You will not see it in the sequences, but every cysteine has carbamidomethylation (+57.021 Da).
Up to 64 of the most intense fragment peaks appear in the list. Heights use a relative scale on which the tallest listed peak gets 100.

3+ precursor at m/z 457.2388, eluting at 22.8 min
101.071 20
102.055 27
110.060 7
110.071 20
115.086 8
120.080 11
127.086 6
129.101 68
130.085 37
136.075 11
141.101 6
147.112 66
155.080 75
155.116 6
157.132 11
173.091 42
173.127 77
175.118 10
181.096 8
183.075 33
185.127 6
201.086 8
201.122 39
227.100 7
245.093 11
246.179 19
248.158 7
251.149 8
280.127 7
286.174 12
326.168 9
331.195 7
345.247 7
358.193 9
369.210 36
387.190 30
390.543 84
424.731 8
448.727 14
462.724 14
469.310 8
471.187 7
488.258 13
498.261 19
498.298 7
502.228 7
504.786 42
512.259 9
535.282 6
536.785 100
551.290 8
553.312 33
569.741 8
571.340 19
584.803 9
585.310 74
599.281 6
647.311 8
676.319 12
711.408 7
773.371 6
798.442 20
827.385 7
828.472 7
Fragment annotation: y1 +K (147.112) | y2 +V (246.179) | y3 +V (345.247) | y3++ (173.127) | y5 +PE (571.340) | y5++ (286.174) | y7 +EK (828.472) | y8++ +M[Oxidation] (488.258) | y9++ +P (536.785) | y9+++ (358.193) | y10++ +P (585.310) | y10+++ (390.543) | b2 +EA (201.086) | y1-H2O (129.101) | y1-NH3 (130.085) | y9-CH4SO++ (504.786) | y10-CH4SO++ (553.312) | b2-H2O (183.075) | b3-H2O (280.127) | a1 (102.055) | a2 (173.091) | int. PE (227.100) | int. PM[Oxidation] (245.093) | int. PEV (326.168) | int. PPM[Oxidation]E (471.187) | int. PM[Oxidation]EK (502.228) | int. PPM[Oxidation]EK (599.281)
Call: EAPPM[Oxidation]EKPEVVK
Confidence: 99%
Runners-up: none
Modifications: oxidation on M5
Theoretical neutral mass: 1368.6959 Da
Error: -1.0 ppm
Explained intensity: 62%
Backbone bonds with an ion: 8 of 11
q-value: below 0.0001
Protein match: 40S ribosomal protein S15 (RPS15, A0A671UJX3)

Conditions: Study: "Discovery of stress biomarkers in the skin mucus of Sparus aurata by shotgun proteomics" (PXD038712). The analysed material came from Sparus aurata. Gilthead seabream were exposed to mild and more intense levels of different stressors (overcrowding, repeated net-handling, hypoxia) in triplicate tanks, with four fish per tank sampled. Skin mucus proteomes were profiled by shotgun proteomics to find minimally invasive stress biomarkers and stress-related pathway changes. Sample details: material: skin mucus; treatment: repeated net-handling. Digestion of the proteins employed trypsin. Measurements were performed with Q Exactive as the instrument.